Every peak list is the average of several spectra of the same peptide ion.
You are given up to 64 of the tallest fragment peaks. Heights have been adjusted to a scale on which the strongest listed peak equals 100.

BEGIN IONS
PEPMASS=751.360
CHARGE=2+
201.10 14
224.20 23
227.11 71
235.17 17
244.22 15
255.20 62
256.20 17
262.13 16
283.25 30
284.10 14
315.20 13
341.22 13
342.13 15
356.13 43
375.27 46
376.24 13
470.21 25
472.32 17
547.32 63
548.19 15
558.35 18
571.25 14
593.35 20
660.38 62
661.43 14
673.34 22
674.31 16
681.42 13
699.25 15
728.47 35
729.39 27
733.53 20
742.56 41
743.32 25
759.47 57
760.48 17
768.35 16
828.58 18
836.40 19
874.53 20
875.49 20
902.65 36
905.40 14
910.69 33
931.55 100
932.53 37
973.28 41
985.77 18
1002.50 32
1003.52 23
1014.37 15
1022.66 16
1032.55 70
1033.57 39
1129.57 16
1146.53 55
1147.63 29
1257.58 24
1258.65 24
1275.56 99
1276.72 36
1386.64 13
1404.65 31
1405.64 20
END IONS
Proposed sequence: PEENTGDVIGDLSR (prob. 0.99)
Molecular formula: C61H100N18O26; Order not fixed by the main ion series: G10-D11, S13-R14
Fragment annotation: 931.55 is y9 | 1275.56 is y12 | 227.11 is b2 | 1032.55 is y10 | 547.32 is y5 | 660.38 is y6 | 759.47 is y7 | 1146.53 is y11 | 375.27 is y3 | 356.13 is b3 | 742.56 is prec-H2O^2+ | 1033.57 is y10 isotope | 932.53 is y9 isotope | 1276.72 is y12 isotope | 1404.65 is y13 | 1147.63 is y11 isotope | 470.21 is b4 | 1258.65 is y12-NH3 | 1257.58 is y12-H2O | 1405.64 is y13 isotope | 874.53 is y8 | 760.48 is y7 isotope | 472.32 is y4-H2O | 262.13 is y2 | 1129.57 is y11-NH3 | 548.19 is y5 isotope | 244.22 is y2-H2O | 661.43 is y6 isotope | 571.25 is b5 | 376.24 is y3 isotope | 1386.64 is y13-H2O

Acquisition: Source organism: Escherichia coli. The fragmentation method was HCD. Fragment tolerance: 0.5 m/z.